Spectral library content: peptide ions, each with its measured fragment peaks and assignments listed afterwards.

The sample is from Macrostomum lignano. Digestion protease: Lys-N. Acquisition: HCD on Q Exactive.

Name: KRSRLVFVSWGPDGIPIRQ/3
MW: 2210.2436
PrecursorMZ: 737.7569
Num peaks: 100
101.072 94 Imm-Q
102.056 70
110.072 174
112.088 64 Imm-R-17
115.087 69
116.071 139
120.081 369 Imm-F
127.087 48 internal GP-28
129.103 587
130.050 88 y1-17
130.065 148
133.043 114
136.076 241
147.077 131 y1
155.082 49 internal GP
159.092 363 Imm-W
166.087 45
169.134 51
171.113 43 internal GI
175.108 66
175.119 67
178.054 155
179.049 43
183.150 112 internal IP-28
185.093 42 internal PD-28
185.165 44 internal LV-28
187.144 68
197.129 79
201.124 56
209.277 148
210.026 76
211.145 87 internal IP
213.087 77 internal PD
213.124 94
213.160 43 internal LV
215.140 88
240.135 57
243.134 47
246.127 97
249.123 49
257.161 44 y4(2+)
263.106 56
264.673 91 b4(2+)
268.179 43 b2-17
270.109 102 internal GPD
274.120 72 internal SW
276.102 138
286.152 145 y2-17
298.176 45
303.177 45 y2
308.107 59
350.219 115
355.198 61
356.750 45
412.220 78
421.772 74
430.285 70
444.283 90 b7(2+)
448.254 98 y8(2+)
479.820 136
493.818 95 b8(2+)
496.289 213 y4-17
513.315 582 y4
528.329 106
533.273 60
537.333 93 b9(2+)
555.362 73
605.277 49
607.864 45
616.376 201
630.374 124 b10(2+)
644.886 47
658.885 232 b11(2+)
679.734 45
683.422 929 y6
689.067 256
695.070 755
722.753 100
723.410 69
731.753 155 p-18(3+)
732.085 430 p-17(3+)
756.415 72 b13-17(2+)
764.924 999 b13(2+)
793.435 197 b14(2+)
798.451 76 y7
821.401 104
835.980 249
849.978 228 b15(2+)
895.502 249 y8
952.523 373 y9
955.547 60
964.038 82 y17(2+)
970.991 62
1038.625 49
1056.635 55 b9-17
1075.470 77
1138.602 75 y10
1188.556 105
1225.632 101 y11
1299.739 46 b11-17
Estimated probability: 99%

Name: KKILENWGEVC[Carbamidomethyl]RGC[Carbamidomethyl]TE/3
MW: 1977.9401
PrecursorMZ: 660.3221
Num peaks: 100
101.072 57
101.108 56 a1
102.056 242 Imm-E
110.072 96
116.071 47
120.081 112
129.103 999 b2(2+)
130.050 157 y1-18
130.065 275
132.082 46
133.043 57 Imm-C(cam)
133.061 29
136.076 97
147.077 54
148.061 358 y1
159.077 52 internal GE-28
159.092 677 Imm-W
170.045 31
170.060 48
171.113 29
178.053 41
183.150 27
185.093 35
187.072 78 internal GE
187.087 43
197.165 92
199.181 58 internal IL-28
201.124 47
203.103 41
210.652 92
213.088 47
215.139 56 internal LE-28
226.083 66 internal EN-18
227.176 53 internal IL
231.098 110 y2-18
231.149 43
240.170 35 b2-17
243.134 74 internal LE
244.094 89 internal EN
244.109 34 internal WG
247.111 33
249.109 260 y2
257.198 108 b2
273.135 95 internal NW-28
276.171 59
279.134 37
300.116 38
301.130 49 internal NW
352.272 42 b3-18
357.177 43 internal LEN
370.281 105 b3
373.152 31 internal WGE
377.238 28
383.265 35
425.746 36
434.258 58
439.745 27
441.185 38 y7(2+)
442.772 218
448.255 37 b7-17(2+)
476.767 36 b8-17(2+)
482.310 27
483.366 75 b4
485.282 28 b8(2+)
523.264 39
541.292 42 b9-17(2+)
547.299 124
549.263 42
549.803 49 b9(2+)
612.408 70 b5
622.262 79 y5
633.262 30
643.359 47
662.347 43
709.427 46 b6-17
726.453 130 b6
764.287 31 y6-18
782.293 478 y6
819.331 28
820.428 31
858.418 35
862.466 43
863.360 33 y7-18
865.929 49 b14(2+)
881.362 403 y7
892.384 29
907.951 26
912.531 47 b7
940.477 34
969.557 29 b8
991.511 35
992.400 33 y8-18
1010.404 183 y8
1045.518 88
1049.411 39 y9-18
1067.426 445 y9
1081.576 30 b9-17
1098.598 67 b9
1104.597 28
1191.620 47
Estimated probability: 99%

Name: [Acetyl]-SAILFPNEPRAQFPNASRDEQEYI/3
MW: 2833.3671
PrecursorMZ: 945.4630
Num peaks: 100
101.072 33 Imm-Q
102.055 21 a1
104.053 17
104.107 23
110.072 43
115.087 14
116.071 24
120.081 143 Imm-F
129.066 15
129.103 151
130.050 22 b1
130.065 27
132.102 46 y1
133.061 17
136.076 202 Imm-Y
147.077 22
155.082 13
157.134 37 internal AI-28
159.092 65
160.043 23
166.086 21
169.098 14
178.054 60
183.077 172 b2-18
183.149 14
185.129 25 internal AI
197.129 21
199.108 22 internal EP-28
199.181 16 internal IL-28
201.087 103 b2
201.124 23
210.026 30
211.145 18
212.042 16
212.104 38 internal PN
213.088 15
215.139 47
217.082 15 internal DE-28
226.119 18
227.103 20 internal EP
227.176 24 internal IL
233.164 15
240.135 13
242.150 18
243.135 32
244.093 16 internal NE
245.077 13 internal DE
258.109 26 internal EQ
263.139 15
268.166 34
286.177 353 a3
295.166 30 y2
296.161 18 b3-18
314.171 999 b3
338.077 16
341.145 39 internal PNE
371.193 14
427.256 358 b4
656.306 13
748.149 16
790.884 49
814.393 17
855.407 26
864.421 29
893.423 16
904.427 21
915.499 15
920.951 16
928.940 13
940.467 34
952.444 13 y7
953.460 13
960.965 228 y16(2+)
969.962 13
983.956 54
1010.521 18
1010.861 47
1025.984 18
1051.492 18
1057.487 34
1065.478 34
1074.003 19 y18-17(2+)
1074.490 56
1082.507 34 y18(2+)
1110.522 13
1114.026 20
1122.030 14 y19-18(2+)
1122.524 60 y19-17(2+)
1131.035 656 y19(2+)
1139.022 15
1148.026 24
1195.558 37 y20-18(2+)
1204.569 352 y20(2+)
1257.119 23
1261.111 178 y21(2+)
1261.612 301 b22-18(2+)
1270.615 21 b22(2+)
1321.595 41 y11
1339.635 23
1370.686 13
Estimated probability: 99%